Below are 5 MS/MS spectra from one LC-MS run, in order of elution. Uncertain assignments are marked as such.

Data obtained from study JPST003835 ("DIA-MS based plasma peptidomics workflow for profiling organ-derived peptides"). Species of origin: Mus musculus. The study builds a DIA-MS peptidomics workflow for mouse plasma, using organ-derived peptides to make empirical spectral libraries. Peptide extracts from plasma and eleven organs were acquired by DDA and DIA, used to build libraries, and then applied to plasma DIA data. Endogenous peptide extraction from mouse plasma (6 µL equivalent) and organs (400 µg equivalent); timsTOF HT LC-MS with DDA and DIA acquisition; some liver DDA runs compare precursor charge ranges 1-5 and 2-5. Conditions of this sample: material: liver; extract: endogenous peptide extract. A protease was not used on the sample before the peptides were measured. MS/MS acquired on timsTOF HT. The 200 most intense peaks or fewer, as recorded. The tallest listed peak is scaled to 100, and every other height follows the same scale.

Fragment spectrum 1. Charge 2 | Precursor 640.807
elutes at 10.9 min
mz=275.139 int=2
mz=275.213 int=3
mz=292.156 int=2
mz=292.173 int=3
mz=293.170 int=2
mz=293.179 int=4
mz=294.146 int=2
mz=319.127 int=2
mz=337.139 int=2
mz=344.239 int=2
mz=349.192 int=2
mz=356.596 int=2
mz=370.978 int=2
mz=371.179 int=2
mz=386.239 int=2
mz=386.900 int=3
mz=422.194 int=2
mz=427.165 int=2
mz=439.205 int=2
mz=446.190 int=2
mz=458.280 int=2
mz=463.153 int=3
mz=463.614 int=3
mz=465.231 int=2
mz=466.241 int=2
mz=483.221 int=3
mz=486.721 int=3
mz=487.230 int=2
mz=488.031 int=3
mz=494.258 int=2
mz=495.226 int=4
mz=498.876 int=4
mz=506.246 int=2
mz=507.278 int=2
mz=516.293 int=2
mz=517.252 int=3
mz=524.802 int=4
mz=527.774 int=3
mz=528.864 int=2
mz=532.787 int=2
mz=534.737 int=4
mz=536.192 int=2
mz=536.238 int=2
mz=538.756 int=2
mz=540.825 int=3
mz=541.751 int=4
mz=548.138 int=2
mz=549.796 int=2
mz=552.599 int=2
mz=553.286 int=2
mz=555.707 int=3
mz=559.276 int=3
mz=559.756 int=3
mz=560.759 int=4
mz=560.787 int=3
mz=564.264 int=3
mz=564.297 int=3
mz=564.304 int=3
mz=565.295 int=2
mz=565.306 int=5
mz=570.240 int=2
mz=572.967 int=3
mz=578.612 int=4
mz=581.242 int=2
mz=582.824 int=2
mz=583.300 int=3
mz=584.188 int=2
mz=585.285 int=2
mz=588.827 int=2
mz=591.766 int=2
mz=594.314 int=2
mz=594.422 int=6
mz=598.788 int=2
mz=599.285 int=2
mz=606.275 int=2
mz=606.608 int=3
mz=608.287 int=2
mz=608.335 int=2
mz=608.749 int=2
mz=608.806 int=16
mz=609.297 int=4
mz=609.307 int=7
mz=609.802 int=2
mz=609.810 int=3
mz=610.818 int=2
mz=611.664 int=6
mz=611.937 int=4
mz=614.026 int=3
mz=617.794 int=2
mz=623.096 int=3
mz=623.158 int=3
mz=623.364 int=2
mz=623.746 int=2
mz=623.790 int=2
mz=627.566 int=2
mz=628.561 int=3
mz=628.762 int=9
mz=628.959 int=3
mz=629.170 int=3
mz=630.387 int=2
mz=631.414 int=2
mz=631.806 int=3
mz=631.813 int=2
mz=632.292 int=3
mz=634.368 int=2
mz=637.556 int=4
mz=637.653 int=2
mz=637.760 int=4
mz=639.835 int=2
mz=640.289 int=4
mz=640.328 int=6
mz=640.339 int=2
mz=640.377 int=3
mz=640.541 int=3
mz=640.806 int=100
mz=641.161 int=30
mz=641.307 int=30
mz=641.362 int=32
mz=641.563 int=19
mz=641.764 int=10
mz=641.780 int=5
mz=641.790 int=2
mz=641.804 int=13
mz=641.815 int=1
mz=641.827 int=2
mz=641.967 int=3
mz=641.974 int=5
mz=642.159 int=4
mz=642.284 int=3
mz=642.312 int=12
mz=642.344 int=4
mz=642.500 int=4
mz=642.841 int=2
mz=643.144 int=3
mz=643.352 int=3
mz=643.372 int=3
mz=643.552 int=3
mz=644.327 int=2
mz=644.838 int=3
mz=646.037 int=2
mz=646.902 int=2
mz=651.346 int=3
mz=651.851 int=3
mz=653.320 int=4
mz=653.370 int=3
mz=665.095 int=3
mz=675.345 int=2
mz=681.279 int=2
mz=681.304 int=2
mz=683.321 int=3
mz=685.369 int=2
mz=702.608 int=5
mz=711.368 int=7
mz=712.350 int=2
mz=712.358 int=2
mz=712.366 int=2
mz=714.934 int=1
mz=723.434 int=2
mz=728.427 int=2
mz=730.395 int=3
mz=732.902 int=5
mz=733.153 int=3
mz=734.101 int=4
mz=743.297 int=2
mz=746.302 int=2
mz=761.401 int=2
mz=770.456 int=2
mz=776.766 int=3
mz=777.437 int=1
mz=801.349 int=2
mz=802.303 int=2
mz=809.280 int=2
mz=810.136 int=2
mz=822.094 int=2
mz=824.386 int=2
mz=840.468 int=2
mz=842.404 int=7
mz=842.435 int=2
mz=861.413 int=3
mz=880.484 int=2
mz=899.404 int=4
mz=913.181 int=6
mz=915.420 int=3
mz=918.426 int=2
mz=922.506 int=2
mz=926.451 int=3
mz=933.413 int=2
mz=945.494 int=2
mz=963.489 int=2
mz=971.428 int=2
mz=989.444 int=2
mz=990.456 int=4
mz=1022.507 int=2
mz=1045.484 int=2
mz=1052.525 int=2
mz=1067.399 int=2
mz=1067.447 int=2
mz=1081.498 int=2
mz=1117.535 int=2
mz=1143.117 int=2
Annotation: 337.139 -> y4; 465.231 -> y5; 564.297 -> y6; 711.368 -> y7; 842.404 -> y8; 989.444 -> y9; 495.226 -> y9++; 1117.535 -> y10; 559.276 -> y10++; 439.205 -> b3; 570.240 -> b4; 319.127 -> y4-H2O; 824.386 -> y8-H2O; 971.428 -> y9-H2O; 275.139 -> b2-NH3; 506.246 -> b4-CH4SO; 926.451 -> b7-H2O; 608.806 -> precursor-CH4SO++; 631.806 -> precursor-H2O++; 632.292 -> precursor-NH3++; 640.806 -> precursor++; 609.307 -> precursor-CH4SO++ isotope; 609.810 -> precursor-CH4SO++ 2nd isotope; 641.307 -> precursor++ isotope; 712.366 -> y7 isotope
Top hit: YKM[+15.9949]MFVKSSGS
Probability correct: 85%
Modified residues: oxidation on M3
Residues the ladder does not order: S8-S11

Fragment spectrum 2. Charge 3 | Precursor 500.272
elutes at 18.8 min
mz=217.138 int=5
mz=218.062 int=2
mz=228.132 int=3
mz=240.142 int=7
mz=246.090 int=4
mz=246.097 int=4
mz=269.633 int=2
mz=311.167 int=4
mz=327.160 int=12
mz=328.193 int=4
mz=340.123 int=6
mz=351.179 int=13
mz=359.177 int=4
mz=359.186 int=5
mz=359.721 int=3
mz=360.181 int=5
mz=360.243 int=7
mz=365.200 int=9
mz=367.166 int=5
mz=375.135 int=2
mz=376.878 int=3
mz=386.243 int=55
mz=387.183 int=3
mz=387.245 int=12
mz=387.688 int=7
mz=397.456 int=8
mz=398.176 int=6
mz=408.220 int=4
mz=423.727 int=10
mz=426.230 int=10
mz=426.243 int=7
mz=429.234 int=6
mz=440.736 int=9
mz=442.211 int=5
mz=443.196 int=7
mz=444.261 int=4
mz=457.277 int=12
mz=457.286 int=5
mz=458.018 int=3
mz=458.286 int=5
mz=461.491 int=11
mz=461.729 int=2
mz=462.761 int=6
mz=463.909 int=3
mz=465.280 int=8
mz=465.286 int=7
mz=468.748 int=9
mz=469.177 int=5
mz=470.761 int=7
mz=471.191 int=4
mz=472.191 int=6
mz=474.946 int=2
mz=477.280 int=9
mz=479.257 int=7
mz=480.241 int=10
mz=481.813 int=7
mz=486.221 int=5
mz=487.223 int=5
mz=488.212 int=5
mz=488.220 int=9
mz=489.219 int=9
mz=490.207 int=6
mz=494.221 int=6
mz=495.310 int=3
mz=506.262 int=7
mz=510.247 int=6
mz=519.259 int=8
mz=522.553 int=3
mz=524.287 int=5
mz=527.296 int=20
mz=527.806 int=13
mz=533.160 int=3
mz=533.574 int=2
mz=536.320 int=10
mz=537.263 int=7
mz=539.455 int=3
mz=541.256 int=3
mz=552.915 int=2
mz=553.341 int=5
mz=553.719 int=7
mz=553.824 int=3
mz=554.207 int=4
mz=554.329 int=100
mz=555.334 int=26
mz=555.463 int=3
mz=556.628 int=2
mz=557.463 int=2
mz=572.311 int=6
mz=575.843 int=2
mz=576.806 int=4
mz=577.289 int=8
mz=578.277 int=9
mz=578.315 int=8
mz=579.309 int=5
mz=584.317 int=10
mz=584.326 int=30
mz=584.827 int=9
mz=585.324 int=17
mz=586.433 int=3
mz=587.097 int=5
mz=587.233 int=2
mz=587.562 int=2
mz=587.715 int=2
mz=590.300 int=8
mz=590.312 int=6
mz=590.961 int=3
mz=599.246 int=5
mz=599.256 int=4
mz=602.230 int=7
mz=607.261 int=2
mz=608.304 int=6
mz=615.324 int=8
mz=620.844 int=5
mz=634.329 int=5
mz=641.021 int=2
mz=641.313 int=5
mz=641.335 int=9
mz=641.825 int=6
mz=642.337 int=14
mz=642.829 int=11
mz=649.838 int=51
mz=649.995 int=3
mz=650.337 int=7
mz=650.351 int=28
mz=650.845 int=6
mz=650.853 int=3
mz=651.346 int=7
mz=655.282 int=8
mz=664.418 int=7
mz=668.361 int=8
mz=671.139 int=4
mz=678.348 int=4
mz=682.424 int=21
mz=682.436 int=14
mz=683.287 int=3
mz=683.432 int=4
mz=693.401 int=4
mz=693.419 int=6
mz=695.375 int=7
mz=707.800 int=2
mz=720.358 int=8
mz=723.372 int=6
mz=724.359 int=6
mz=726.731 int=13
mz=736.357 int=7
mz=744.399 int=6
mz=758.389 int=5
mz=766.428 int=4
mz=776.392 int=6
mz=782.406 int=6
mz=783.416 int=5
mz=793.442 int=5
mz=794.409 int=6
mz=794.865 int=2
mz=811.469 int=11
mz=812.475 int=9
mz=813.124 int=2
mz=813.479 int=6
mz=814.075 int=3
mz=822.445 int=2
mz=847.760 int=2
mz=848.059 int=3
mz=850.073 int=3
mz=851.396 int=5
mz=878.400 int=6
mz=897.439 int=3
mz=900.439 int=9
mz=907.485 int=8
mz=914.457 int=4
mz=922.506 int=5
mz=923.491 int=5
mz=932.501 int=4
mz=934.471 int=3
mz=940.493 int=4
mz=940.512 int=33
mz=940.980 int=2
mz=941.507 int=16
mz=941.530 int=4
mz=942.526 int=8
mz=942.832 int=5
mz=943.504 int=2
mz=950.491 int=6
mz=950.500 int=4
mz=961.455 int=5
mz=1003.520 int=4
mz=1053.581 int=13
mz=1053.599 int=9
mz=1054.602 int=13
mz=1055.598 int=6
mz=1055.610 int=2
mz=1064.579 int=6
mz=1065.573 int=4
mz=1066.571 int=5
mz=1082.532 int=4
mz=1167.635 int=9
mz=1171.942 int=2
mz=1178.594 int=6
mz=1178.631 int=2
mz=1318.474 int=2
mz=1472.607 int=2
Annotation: 386.243 -> y4; 457.277 -> y5; 554.329 -> y6; 682.424 -> y7; 811.469 -> y8; 940.512 -> y9; 470.761 -> y9++; 1053.599 -> y10; 527.296 -> y10++; 1167.635 -> y11; 584.326 -> y11++; 649.838 -> y12++; 641.335 -> b12++; 922.506 -> y9-H2O; 923.491 -> y9-NH3; 359.177 -> internal-LMN; 486.221 -> internal-NLEE; 488.220 -> internal-MNLE; 387.245 -> y4 isotope; 555.334 -> y6 isotope; 584.827 -> y11++ isotope; 650.337 -> y12++ isotope; 683.432 -> y7 isotope; 812.475 -> y8 isotope; 813.479 -> y8 2nd isotope; 941.507 -> y9 isotope
Top hit: SLMNLEEKPAPAAK
Probability correct: 99%
Modified residues: none
Organism: Mus musculus
Residues the ladder does not order: S1-L2, P11-A12, A13-K14

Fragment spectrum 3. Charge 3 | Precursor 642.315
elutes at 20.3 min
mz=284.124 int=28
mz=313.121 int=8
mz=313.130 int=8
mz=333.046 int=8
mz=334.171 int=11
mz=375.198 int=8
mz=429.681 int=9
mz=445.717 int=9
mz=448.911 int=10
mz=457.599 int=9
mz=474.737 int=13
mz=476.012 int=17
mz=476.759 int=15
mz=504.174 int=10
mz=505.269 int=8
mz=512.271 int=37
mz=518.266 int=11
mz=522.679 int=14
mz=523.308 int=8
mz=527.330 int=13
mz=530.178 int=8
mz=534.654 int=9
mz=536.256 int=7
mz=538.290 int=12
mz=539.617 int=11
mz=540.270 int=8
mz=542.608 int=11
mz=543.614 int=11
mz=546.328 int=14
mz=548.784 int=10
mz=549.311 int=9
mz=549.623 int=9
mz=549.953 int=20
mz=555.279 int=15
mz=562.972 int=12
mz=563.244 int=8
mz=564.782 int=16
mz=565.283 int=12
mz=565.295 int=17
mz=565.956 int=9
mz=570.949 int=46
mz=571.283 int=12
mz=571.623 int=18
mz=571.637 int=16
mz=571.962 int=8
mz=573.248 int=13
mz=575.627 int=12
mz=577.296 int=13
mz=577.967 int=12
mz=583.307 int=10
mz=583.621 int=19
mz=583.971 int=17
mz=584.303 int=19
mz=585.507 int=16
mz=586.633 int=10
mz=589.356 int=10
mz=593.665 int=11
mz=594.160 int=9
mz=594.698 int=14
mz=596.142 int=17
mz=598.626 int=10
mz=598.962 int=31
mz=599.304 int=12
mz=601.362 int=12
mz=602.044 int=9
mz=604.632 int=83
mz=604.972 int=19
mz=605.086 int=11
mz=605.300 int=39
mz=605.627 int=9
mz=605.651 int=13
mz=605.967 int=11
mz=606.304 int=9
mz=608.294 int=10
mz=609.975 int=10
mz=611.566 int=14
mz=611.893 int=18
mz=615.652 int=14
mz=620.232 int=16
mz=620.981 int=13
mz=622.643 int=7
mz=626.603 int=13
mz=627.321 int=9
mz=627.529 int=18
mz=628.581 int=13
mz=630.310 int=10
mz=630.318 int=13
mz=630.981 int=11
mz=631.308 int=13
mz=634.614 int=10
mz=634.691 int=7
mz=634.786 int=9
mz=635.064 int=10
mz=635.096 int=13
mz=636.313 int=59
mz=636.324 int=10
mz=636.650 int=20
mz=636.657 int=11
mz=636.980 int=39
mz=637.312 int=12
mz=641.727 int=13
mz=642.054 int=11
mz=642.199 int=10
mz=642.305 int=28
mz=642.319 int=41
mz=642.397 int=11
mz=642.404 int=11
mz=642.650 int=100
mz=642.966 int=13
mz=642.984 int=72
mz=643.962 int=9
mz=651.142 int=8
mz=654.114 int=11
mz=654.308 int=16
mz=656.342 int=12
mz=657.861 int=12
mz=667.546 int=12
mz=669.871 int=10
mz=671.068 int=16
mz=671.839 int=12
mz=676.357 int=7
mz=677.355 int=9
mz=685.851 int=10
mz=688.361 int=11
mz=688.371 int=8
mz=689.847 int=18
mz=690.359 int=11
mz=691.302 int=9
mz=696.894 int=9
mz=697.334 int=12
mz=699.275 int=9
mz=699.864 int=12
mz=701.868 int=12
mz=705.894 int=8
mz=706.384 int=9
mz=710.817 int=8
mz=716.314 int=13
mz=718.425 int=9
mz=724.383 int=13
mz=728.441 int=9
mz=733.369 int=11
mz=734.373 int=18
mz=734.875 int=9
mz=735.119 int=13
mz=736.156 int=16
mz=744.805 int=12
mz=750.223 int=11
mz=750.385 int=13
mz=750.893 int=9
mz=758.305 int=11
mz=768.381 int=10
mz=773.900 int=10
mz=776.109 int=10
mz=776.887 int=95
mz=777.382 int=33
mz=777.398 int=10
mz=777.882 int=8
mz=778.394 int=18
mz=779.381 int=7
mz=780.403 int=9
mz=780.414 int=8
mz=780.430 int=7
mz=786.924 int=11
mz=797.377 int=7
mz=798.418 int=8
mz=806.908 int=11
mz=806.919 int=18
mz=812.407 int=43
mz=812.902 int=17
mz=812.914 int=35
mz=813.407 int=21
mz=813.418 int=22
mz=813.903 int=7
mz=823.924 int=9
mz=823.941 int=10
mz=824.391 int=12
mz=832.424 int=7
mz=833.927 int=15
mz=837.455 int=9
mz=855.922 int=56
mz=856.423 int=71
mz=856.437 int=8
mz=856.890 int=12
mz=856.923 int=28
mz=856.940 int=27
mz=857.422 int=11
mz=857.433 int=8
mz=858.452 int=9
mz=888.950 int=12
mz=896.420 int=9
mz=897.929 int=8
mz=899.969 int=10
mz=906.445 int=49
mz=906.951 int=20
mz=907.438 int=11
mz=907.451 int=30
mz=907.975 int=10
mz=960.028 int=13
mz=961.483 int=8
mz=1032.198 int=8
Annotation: 313.121 -> y2; 716.314 -> y5; 564.782 -> y9++; 689.847 -> y11++; 733.369 -> y12++; 776.887 -> y13++; 812.407 -> y14++; 855.922 -> y15++; 570.949 -> y15+++; 906.445 -> y16++; 604.632 -> y16+++; 797.377 -> b8; 806.908 -> b15++; 768.381 -> y13-NH3++; 780.403 -> y14-CH4SO++; 823.924 -> y15-CH4SO++; 897.929 -> y16-NH3++; 284.124 -> b3-H2O; 724.383 -> b14-H2O++; 620.981 -> precursor-CH4SO+++; 636.313 -> precursor-H2O+++; 642.319 -> precursor+++; 565.283 -> y9++ isotope; 571.283 -> y15+++ isotope; 571.623 -> y15+++ 2nd isotope; 571.962 -> y15+++ 3rd isotope; 604.972 -> y16+++ isotope; 636.650 -> precursor-H2O+++ isotope; 636.980 -> precursor-H2O+++ 2nd isotope; 637.312 -> precursor-H2O+++ 3rd isotope; 777.382 -> y13++ isotope; 777.882 -> y13++ 2nd isotope; 812.902 -> y14++ isotope; 812.914 -> y14++ isotope; 813.407 -> y14++ 2nd isotope; 813.418 -> y14++ 2nd isotope; 813.903 -> y14++ 3rd isotope; 856.423 -> y15++ isotope; 856.923 -> y15++ 2nd isotope; 857.422 -> y15++ 3rd isotope; 906.951 -> y16++ isotope; 907.451 -> y16++ 2nd isotope
Top hit: [+42.0106]-ATSASSHLNKGIKQM[+15.9949]YM
Probability correct: 80%
Close rivals: [+42.0106]-ATSASSHLNKGIKQMYM[+15.9949], 20%
Positional isomers that this scan does not fully resolve.
Organism: Mus musculus

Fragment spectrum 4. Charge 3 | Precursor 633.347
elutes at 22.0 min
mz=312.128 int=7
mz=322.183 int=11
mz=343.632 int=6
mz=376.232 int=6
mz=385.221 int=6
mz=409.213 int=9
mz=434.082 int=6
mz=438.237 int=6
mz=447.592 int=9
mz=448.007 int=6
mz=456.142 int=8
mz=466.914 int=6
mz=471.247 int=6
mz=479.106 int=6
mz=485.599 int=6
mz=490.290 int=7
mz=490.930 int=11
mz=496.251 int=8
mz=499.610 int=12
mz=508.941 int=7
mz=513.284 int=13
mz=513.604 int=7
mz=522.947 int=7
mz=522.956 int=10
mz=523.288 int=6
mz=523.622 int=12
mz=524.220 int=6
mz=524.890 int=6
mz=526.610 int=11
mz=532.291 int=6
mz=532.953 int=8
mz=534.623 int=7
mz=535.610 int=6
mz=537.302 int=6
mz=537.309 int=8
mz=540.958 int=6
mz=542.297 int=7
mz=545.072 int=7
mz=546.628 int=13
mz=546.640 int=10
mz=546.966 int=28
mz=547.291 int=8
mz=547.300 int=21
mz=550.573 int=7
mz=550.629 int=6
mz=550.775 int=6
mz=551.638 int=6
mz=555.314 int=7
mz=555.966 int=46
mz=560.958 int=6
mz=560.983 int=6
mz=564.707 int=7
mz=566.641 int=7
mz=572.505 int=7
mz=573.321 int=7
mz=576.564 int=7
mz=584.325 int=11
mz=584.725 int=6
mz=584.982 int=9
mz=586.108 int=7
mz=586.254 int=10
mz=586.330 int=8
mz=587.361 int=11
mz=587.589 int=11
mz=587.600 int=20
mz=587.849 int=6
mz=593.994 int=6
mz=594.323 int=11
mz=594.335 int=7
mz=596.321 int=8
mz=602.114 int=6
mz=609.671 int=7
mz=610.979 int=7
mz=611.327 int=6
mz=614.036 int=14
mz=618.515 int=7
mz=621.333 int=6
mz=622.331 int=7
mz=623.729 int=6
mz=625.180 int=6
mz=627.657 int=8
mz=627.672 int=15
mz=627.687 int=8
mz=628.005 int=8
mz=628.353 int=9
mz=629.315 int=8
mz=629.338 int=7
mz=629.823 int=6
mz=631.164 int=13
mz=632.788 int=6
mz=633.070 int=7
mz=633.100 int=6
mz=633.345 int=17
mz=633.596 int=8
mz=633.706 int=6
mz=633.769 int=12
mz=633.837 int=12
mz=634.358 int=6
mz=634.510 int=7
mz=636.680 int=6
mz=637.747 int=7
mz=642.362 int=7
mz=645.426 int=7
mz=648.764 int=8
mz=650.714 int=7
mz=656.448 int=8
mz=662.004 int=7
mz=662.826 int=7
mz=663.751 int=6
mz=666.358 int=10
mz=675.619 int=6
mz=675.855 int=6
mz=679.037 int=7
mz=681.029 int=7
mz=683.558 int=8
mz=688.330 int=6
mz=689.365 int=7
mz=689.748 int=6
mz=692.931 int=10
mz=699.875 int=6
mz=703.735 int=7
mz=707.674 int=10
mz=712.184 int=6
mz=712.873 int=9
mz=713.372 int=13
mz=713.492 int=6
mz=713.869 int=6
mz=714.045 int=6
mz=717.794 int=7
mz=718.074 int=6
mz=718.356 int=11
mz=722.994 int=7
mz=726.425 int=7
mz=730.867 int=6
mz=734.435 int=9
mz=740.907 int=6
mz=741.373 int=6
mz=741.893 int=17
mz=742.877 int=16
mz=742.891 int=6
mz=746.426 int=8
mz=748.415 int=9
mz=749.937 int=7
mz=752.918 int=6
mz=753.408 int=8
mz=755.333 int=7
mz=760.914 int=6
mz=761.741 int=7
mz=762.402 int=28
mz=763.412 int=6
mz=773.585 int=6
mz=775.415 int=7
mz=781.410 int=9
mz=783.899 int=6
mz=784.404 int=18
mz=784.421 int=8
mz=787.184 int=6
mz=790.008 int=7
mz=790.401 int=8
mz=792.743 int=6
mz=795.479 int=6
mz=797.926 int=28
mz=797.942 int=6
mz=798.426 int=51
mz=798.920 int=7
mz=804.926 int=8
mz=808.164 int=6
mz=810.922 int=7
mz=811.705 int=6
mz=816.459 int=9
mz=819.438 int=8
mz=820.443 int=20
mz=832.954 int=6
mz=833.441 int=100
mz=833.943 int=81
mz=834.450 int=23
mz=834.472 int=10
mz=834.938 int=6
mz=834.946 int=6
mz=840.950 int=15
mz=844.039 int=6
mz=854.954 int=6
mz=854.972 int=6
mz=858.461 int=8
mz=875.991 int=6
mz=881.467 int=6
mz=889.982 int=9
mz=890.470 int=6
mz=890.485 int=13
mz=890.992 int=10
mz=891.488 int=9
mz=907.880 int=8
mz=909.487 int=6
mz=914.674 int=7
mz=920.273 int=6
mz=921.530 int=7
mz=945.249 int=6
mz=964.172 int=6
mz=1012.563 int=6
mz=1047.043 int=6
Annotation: 322.183 -> b3; 496.251 -> b5; 666.358 -> b7; 712.873 -> b13++; 762.402 -> b14++; 797.926 -> b15++; 833.441 -> b16++; 889.982 -> b17++; 881.467 -> b17-NH3++; 627.672 -> precursor-NH3+++; 633.345 -> precursor+++; 312.128 -> internal-HSS; 628.005 -> precursor-NH3+++ isotope; 713.372 -> b13++ isotope; 713.869 -> b13++ 2nd isotope; 798.426 -> b15++ isotope; 833.943 -> b16++ isotope; 834.450 -> b16++ 2nd isotope; 834.946 -> b16++ 3rd isotope; 890.485 -> b17++ isotope; 890.992 -> b17++ 2nd isotope; 891.488 -> b17++ 3rd isotope
Top hit: AIHSSVAKQMKNEVAALT
Probability correct: 99%
Modified residues: none
Organism: Mus musculus
Residues the ladder does not order: A1-H3, V6-A7, K8-E13

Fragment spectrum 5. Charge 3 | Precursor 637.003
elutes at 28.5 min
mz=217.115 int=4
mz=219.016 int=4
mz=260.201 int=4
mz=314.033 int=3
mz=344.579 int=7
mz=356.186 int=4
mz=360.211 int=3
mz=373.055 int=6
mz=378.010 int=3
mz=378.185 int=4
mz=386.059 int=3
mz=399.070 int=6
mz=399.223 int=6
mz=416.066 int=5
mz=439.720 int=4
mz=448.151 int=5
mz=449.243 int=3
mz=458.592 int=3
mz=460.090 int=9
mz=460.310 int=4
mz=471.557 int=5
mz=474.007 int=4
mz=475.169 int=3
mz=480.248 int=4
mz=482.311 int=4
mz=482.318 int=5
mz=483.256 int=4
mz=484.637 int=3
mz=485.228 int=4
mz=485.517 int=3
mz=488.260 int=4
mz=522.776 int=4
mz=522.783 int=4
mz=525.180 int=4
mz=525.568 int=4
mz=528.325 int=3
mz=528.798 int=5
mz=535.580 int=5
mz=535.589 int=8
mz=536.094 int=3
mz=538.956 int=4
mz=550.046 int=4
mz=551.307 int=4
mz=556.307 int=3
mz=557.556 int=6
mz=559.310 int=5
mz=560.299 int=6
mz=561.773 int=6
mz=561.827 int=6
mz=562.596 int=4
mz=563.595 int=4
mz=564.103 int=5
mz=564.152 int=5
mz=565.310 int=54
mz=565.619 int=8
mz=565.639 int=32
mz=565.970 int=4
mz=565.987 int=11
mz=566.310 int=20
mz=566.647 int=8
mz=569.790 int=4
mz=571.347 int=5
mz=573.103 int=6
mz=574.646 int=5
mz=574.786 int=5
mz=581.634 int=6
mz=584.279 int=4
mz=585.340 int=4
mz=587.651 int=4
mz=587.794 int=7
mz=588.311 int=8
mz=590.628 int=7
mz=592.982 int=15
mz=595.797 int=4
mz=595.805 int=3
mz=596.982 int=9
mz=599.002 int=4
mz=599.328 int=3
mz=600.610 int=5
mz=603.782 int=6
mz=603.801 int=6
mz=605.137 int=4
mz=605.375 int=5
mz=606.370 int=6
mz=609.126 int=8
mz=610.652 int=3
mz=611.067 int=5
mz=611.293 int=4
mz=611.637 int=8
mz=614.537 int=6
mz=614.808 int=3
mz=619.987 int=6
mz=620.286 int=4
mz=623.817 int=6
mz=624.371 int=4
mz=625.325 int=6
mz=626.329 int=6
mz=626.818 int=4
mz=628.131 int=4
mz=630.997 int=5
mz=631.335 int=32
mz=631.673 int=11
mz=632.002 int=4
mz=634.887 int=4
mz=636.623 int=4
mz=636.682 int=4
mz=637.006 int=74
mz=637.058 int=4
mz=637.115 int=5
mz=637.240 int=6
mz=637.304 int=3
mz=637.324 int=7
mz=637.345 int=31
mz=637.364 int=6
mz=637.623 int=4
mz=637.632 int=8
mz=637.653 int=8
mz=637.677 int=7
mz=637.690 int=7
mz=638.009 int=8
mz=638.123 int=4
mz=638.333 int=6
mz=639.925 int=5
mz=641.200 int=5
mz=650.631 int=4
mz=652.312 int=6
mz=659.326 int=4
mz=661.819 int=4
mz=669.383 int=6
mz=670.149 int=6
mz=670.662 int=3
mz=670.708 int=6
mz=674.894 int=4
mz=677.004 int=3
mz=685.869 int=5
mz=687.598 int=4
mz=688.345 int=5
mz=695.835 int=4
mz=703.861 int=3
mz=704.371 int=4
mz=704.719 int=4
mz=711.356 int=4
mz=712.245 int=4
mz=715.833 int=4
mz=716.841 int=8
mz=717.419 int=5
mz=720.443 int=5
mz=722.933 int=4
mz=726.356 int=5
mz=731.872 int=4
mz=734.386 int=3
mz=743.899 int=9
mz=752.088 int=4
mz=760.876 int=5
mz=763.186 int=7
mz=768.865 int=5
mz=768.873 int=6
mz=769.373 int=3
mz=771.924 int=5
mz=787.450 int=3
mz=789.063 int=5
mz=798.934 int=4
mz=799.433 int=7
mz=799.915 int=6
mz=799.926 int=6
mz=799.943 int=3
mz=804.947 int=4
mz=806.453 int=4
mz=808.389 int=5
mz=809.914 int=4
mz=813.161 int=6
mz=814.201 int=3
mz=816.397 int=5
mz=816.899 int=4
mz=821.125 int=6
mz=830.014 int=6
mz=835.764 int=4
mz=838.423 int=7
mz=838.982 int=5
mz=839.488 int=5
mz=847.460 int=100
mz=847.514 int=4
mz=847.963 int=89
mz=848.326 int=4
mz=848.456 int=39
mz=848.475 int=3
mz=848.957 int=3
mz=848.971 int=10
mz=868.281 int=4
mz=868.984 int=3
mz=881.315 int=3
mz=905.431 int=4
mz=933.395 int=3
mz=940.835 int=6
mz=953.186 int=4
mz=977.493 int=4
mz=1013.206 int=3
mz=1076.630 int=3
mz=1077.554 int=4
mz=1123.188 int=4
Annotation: 260.201 -> y2; 460.310 -> y4; 360.211 -> y6++; 977.493 -> y8; 588.311 -> y10++; 798.934 -> y14++; 847.460 -> y15++; 565.310 -> y15+++; 595.797 -> b11++; 768.865 -> b14++; 571.347 -> y5-NH3; 480.248 -> y8-H2O++; 816.397 -> b8-NH3; 652.312 -> b12-H2O++; 716.841 -> b13-NH3++; 630.997 -> precursor-H2O+++; 631.335 -> precursor-NH3+++; 637.006 -> precursor+++; 399.223 -> internal-AVVE; 631.673 -> precursor-NH3+++ isotope; 632.002 -> precursor-NH3+++ 2nd isotope; 769.373 -> b14++ isotope; 847.963 -> y15++ isotope
Top hit: NTPGHRAVVEEMQSLLK
Probability correct: 85%
Modified residues: none
Organism: Mus musculus
Residues the ladder does not order: N1-T2, G4-A7, M12-Q13, L16-K17